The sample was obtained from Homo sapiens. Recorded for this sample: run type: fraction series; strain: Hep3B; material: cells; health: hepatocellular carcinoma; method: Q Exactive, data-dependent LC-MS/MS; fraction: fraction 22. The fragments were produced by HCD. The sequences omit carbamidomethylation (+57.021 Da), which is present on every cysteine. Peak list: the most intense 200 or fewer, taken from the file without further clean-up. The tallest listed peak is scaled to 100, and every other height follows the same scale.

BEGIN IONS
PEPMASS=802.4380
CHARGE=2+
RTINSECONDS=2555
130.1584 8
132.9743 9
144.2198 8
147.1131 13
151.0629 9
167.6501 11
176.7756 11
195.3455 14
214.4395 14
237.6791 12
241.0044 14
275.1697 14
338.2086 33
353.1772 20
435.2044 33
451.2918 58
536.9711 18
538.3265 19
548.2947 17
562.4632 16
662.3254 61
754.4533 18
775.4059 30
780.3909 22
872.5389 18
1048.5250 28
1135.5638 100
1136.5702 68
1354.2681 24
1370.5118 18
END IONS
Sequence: QLILSCLLNICQK picked at isotope +1
Certainty: probable, 90%
Modifications: only the fixed ones
Chemical formula: C69H123N19O20S2
Intensity explained: 64%
Bonds covered: 8 of 12
From protein: HEAT repeat-containing protein 1 (HEATR1, Q9H583)
Location: 1253-1265
Neutral mass: 1602.861 Da (M+1 peak)
Order not fixed by the main ion series: Q1-L4, C6-L7
Peaks accounted for: 147.1131 y1, 275.1697 y2, 338.2086 b3-17, 435.2044 y3, 451.2918 b4-17, 538.3265 b5-17, 548.2947 y4, 662.3254 y5, 775.4059 y6, 1048.5250 y8, 1135.5638 y9, 1136.5702 y9 13C